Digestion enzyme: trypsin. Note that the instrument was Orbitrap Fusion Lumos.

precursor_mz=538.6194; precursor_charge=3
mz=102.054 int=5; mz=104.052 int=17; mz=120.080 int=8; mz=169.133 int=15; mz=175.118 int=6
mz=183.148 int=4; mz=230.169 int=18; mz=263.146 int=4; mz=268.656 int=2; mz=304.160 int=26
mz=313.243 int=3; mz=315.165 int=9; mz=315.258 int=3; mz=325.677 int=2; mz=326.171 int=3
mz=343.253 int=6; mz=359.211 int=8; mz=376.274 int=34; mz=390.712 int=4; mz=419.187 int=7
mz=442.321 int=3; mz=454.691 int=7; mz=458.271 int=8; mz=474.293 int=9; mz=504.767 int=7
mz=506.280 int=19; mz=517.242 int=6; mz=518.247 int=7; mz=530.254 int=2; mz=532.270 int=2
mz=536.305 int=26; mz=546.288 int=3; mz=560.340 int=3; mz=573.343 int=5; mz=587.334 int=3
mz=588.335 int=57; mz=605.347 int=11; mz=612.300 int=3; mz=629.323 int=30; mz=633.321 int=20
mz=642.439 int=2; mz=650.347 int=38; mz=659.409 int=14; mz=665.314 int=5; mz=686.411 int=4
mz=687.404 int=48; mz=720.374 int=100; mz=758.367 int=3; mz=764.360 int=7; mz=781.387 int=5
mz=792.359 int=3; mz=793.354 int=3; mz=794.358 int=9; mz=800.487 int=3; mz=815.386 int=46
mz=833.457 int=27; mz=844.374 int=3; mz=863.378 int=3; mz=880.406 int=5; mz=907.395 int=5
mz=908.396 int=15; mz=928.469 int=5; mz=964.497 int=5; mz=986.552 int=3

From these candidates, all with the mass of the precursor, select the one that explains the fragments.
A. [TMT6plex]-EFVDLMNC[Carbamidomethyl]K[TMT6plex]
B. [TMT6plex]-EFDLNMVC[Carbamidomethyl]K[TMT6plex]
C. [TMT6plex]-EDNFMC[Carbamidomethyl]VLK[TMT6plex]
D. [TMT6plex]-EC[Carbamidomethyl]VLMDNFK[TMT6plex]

Pick A, [TMT6plex]-EFVDLMNC[Carbamidomethyl]K[TMT6plex].

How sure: 99%
Peak labels:
- immonium E, 102.054
- immonium M, 104.052
- immonium F, 120.080
- intact tag, 230.169
- y2^2, 268.656
- y3^2, 325.677
- b1, 359.211
- y1, 376.274
- b2, 506.280
- y2, 536.305
- b3-H2O, 587.334
- b3, 605.347
- y3-NH3, 633.321
- y3, 650.347
- b4, 720.374
- y4-NH3, 764.360
- y4, 781.387
- b5, 833.457
- b6, 964.497